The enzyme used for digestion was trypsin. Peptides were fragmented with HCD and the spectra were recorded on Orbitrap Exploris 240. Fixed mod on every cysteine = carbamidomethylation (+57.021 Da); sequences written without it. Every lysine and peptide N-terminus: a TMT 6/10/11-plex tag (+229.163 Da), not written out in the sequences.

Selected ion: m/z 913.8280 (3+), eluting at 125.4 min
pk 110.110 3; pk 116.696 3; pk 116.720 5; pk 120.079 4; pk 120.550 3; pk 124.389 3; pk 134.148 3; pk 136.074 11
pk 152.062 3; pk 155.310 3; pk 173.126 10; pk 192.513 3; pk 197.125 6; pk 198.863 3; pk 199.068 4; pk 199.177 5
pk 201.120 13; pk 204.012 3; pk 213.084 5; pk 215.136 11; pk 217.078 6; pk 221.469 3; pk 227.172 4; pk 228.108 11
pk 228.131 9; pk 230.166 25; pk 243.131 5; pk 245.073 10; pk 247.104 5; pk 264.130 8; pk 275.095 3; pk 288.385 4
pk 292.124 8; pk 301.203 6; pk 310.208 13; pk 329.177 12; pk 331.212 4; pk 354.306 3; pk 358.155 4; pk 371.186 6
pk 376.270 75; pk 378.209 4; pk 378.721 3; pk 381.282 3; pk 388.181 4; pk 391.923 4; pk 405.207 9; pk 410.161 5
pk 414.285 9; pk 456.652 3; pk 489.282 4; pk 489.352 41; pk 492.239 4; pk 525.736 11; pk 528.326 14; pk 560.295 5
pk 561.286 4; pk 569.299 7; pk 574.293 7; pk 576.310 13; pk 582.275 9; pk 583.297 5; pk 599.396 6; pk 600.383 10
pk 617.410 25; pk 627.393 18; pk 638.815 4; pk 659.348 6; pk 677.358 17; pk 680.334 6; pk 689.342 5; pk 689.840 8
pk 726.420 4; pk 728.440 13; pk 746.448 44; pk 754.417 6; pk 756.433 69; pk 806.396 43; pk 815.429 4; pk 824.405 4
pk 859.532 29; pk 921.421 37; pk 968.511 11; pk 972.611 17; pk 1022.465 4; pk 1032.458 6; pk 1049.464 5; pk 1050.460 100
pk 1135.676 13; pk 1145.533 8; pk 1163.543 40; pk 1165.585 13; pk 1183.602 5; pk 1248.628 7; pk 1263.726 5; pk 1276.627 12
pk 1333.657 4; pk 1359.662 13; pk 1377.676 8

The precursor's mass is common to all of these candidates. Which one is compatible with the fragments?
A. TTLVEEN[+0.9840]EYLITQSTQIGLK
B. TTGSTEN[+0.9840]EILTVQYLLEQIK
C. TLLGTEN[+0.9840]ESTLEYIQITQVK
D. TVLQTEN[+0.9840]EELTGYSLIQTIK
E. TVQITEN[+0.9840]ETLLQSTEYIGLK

Choice B (TTGSTEN[+0.9840]EILTVQYLLEQIK). b and y ions with a match: 3 for A, 18 for B, 3 for C, 3 for D and 3 for E.

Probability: 99%
Matched peaks:
136.074 → imm(Y)
173.126 → internal-TV-CO
197.125 → internal-LT-H2O
199.177 → internal-IL-CO
201.120 → internal-TV
215.136 → internal-LT
217.078 → internal-EN[+0.9840]-CO
227.172 → internal-IL
228.131 → internal-VQ
230.166 → tag ion
243.131 → internal-EI
245.073 → internal-EN[+0.9840]
264.130 → internal-QY-CO
292.124 → internal-QY
329.177 → internal-TVQ
331.212 → b1
358.155 → internal-N[+0.9840]EI
371.186 → internal-LEQ
376.270 → y1
405.207 → internal-QYL
489.282 → b3
489.352 → y2
492.239 → internal-TVQY
576.310 → b4
599.396 → y3-H2O
600.383 → y3-NH3
617.410 → y3
659.348 → b5-H2O
677.358 → b5
728.440 → y4-H2O
746.448 → y4
806.396 → b6
859.532 → y5
921.421 → b7
972.611 → y6
1022.465 → a8
1032.458 → b8-H2O
1050.460 → b8
1135.676 → y7
1145.533 → b9-H2O
1163.543 → b9
1248.628 → a10
1263.726 → y8
1276.627 → b10
1359.662 → b11-H2O
1377.676 → b11